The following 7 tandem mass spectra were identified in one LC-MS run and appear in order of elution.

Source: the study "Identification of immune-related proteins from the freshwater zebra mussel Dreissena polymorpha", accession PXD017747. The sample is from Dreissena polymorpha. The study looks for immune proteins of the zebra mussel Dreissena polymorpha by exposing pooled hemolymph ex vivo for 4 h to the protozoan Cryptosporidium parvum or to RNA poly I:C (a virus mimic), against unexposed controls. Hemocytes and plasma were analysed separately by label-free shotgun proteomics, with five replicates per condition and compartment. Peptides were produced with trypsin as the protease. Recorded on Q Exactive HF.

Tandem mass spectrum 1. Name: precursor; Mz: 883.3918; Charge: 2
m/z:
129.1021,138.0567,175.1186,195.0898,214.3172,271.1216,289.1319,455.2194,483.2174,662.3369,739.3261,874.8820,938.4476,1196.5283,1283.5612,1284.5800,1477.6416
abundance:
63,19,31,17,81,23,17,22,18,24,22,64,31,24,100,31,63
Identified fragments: {"y1": 175.12, "b2-H2O": 271.12, "b2": 289.13, "y6": 662.34, "y13²⁺": 739.33, "parent-NH3²⁺": 874.88, "y8": 938.45, "y10": 1196.53, "y11": 1283.56, "y13": 1477.64}
Interpretation: C[+57.0215]KGHSEEFEC[+57.0215]AAGKR
ID confidence: fairly high
Modifications: carbamidomethylation on C1 and carbamidomethylation on C10
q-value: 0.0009
Organism: Dreissena polymorpha
Neutral mass: 1764.769 Da

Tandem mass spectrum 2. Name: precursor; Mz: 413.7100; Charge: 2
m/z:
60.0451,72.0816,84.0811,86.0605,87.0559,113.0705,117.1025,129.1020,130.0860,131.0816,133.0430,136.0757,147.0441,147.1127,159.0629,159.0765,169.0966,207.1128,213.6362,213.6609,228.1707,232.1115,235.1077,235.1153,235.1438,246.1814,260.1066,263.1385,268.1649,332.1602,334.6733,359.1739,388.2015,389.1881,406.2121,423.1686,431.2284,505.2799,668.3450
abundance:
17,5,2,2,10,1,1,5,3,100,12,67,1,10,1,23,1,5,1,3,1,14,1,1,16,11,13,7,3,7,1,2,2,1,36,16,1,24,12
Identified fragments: {"a1": 60.05, "imm(V)": 72.08, "imm(K-NH3)": 84.08, "y1-H2O": 129.10, "y1-NH3": 130.09, "a2": 131.08, "imm(C(cam))": 133.04, "imm(Y)": 136.08, "y1": 147.11, "b2": 159.08, "AY-CO internal": 207.11, "y2-H2O": 228.17, "VC[+57.0215]-CO internal": 232.11, "AY internal": 235.11, "YV-CO internal": 235.14, "y2": 246.18, "VC[+57.0215] internal": 260.11, "YV internal": 263.14, "y5²⁺": 334.67, "VC[+57.0215]V internal": 359.17, "y3-H2O": 388.20, "y3-NH3": 389.19, "y3": 406.21, "YVC[+57.0215] internal": 423.17, "y4": 505.28, "y5": 668.35}
Interpretation: SAYVC[+57.0215]VK
ID confidence: high
Modifications: carbamidomethylation on C5
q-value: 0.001
Organism: Dreissena polymorpha
Neutral mass: 825.405 Da

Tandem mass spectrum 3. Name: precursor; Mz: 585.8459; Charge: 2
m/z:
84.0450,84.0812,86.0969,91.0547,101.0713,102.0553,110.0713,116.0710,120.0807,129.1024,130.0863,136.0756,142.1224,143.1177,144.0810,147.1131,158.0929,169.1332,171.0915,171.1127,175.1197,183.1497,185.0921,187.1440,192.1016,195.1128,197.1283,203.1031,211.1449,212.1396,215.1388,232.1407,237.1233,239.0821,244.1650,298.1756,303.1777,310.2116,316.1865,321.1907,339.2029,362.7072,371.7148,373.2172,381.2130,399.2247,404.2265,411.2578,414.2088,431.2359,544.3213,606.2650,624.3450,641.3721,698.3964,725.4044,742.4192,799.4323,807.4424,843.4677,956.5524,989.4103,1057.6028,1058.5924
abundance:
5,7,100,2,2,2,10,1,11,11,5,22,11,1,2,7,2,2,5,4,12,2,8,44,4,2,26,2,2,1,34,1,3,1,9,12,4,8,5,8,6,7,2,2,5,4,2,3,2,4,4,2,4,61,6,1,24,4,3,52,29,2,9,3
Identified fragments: {"imm(Q-NH3)": 84.05, "imm(L/I)": 86.10, "imm(Q)": 101.07, "y1-NH3": 158.09, "y1": 175.12, "PI-CO internal": 183.15, "TT-H2O internal": 185.09, "a2": 187.14, "b2-H2O": 197.13, "TT internal": 203.10, "PI internal": 211.14, "b2": 215.14, "TIT-H2O internal": 298.18, "y3": 303.18, "b3-H2O": 310.21, "TIT internal": 316.19, "y6²⁺": 321.19, "PIQ internal": 339.20, "y7-H2O²⁺": 362.71, "y7²⁺": 371.71, "b4-H2O": 411.26, "y4-NH3": 414.21, "y4": 431.24, "y5": 544.32, "y6-NH3": 624.35, "y6": 641.37, "y7": 742.42, "y8": 843.47, "y9": 956.55, "y10": 1057.60}
Interpretation: ITITTPIQGAR
ID confidence: high
Modifications: none
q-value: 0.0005
Organism: Dreissena polymorpha
Neutral mass: 1169.677 Da

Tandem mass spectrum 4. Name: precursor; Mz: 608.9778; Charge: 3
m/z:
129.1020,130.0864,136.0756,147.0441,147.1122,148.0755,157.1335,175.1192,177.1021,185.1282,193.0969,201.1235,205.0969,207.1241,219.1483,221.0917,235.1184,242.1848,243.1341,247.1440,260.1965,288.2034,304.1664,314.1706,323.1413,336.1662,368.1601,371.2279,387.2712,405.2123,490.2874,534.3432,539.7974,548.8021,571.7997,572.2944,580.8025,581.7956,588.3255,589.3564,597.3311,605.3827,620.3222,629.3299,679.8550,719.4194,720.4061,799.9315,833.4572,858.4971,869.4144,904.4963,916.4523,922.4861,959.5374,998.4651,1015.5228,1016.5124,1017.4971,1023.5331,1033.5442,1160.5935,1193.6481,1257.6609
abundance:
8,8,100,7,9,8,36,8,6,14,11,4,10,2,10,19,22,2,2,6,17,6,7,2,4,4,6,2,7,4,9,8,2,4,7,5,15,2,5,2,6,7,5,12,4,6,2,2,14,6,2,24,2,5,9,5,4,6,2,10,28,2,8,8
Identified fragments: {"y1-H2O": 129.10, "y1-NH3": 130.09, "imm(Y)": 136.08, "y1": 147.11, "GF-CO internal": 177.10, "a2": 193.10, "VT internal": 201.12, "GF internal": 205.10, "PH-CO internal": 207.12, "FV-CO internal": 219.15, "b2": 221.09, "PH internal": 235.12, "y2-H2O": 242.18, "EL internal": 243.13, "FV internal": 247.14, "y2": 260.20, "GFV internal": 304.17, "TPH internal": 336.17, "b3": 368.16, "y3-H2O": 371.23, "GFVT internal": 405.21, "y4": 490.29, "y10-CH4SO²⁺": 548.80, "y10-H2O²⁺": 571.80, "y10-NH3²⁺": 572.29, "y10²⁺": 580.80, "y5": 589.36, "y11-CH4SO²⁺": 597.33, "y11-H2O²⁺": 620.32, "y11²⁺": 629.33, "y12²⁺": 679.86, "y8-CH4SO": 858.50, "y8": 922.49, "y9-CH4SO": 959.54, "y9": 1023.53, "y10": 1160.59, "y11-CH4SO": 1193.65, "y11": 1257.66}
Interpretation: YGFVTPHTSM[+15.9949]VVTELK
ID confidence: high
Modifications: oxidation on M10
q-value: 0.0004
Neutral mass: 1823.912 Da
Probable second peptide in the scan: AIEANNAFVIR [z=2] - y1 175.12, b2 185.13, y2 288.20, b3 314.17, y3 387.27, y4 534.34, y6 719.42, y7 833.46, y8 904.50, y9 1033.54

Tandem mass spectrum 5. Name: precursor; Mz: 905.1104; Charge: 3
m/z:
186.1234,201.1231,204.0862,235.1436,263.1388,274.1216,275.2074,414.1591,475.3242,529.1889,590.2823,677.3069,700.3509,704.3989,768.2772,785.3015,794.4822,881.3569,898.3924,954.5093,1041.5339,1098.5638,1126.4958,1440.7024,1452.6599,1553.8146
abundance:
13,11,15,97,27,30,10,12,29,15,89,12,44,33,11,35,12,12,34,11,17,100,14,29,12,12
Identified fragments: {"SL internal": 201.12, "a2": 235.14, "b2": 263.14, "y2": 275.21, "PSND internal": 414.16, "y4": 475.32, "PSNDD internal": 529.19, "y7": 794.48, "y8": 954.51, "y9": 1041.53, "y10": 1098.56, "y13": 1440.70, "y14": 1553.81}
Interpretation: YVPSNDDQQLLDNIGSC[+57.0215]GYVSLKK
ID confidence: fairly high
Modifications: carbamidomethylation on C17
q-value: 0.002
Organism: Dreissena polymorpha
Neutral mass: 2712.309 Da

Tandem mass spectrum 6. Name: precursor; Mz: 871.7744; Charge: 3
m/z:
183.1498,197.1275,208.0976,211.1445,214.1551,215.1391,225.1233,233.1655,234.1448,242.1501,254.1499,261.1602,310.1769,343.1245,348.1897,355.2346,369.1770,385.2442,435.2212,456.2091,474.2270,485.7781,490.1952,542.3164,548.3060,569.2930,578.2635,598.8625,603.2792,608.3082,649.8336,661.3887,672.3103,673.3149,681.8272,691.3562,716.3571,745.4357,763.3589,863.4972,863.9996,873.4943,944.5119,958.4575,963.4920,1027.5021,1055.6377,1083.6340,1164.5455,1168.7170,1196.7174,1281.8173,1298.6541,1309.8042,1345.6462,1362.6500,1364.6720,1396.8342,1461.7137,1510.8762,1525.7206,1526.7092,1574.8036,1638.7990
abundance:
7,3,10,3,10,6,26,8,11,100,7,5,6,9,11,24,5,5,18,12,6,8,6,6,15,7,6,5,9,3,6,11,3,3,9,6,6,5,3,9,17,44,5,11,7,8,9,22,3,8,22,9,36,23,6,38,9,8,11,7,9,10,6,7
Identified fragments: {"a2": 214.16, "b2-NH3": 225.12, "b2": 242.15, "y2": 310.18, "LFS internal": 348.19, "b3": 355.23, "GTIL internal": 385.24, "y5-CH4SO": 608.31, "y11-CH4SO²⁺": 649.83, "y5": 672.31, "y11-NH3²⁺": 673.31, "y11²⁺": 681.83, "PTHNQI internal": 691.36, "y12²⁺": 763.36, "y8-CH4SO": 963.49, "y8": 1027.50, "y9": 1164.55, "y11-CH4SO": 1298.65, "y11": 1362.65, "y12-CH4SO": 1461.71, "y12": 1525.72, "y13-CH4SO": 1574.80, "y13": 1638.80}
Interpretation: LQLFSDGTILYPTHNQIM[+15.9949]NTYK
ID confidence: fairly high
Modifications: oxidation on M18
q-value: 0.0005
Organism: Dreissena polymorpha
Neutral mass: 2612.301 Da

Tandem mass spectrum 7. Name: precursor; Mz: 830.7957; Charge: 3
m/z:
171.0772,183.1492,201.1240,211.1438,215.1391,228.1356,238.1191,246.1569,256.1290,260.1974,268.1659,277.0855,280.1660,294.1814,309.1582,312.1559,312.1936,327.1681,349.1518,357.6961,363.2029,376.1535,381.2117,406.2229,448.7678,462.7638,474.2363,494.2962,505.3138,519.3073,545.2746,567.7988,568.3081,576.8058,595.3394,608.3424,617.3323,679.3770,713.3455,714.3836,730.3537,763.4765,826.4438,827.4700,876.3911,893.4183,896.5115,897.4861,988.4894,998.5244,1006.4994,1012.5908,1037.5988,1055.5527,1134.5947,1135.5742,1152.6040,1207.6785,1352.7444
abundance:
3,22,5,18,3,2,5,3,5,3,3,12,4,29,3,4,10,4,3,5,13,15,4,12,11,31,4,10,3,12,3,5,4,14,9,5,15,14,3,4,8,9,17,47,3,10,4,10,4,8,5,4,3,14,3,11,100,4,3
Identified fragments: {"LP-CO internal": 183.15, "SL internal": 201.12, "LP internal": 211.14, "LT internal": 215.14, "PGT-H2O internal": 238.12, "PGT internal": 256.13, "y2": 260.20, "LPG internal": 268.17, "b2": 277.09, "PLT-H2O internal": 294.18, "b3-CH4SO": 312.16, "PLT internal": 312.19, "PGTA internal": 327.17, "NAY internal": 349.15, "b6²⁺": 357.70, "b3": 376.15, "b8²⁺": 462.76, "PGTAF internal": 474.24, "y4": 494.30, "b9²⁺": 519.31, "PGTAFA internal": 545.27, "y11-H2O²⁺": 567.80, "y11²⁺": 576.81, "y5": 608.34, "b5": 617.33, "y6": 679.38, "b6": 714.38, "y7": 826.44, "b7": 827.47, "y8": 897.49, "y9": 998.52, "b9": 1037.60, "y10": 1055.55, "y11-H2O": 1134.59, "y11-NH3": 1135.57, "y11": 1152.60, "b11-H2O": 1207.68}
Interpretation: M[+15.9949]EVKLPLPLTSLPGTAFANAYIK
ID confidence: high
Modifications: oxidation on M1
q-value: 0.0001
Neutral mass: 2489.365 Da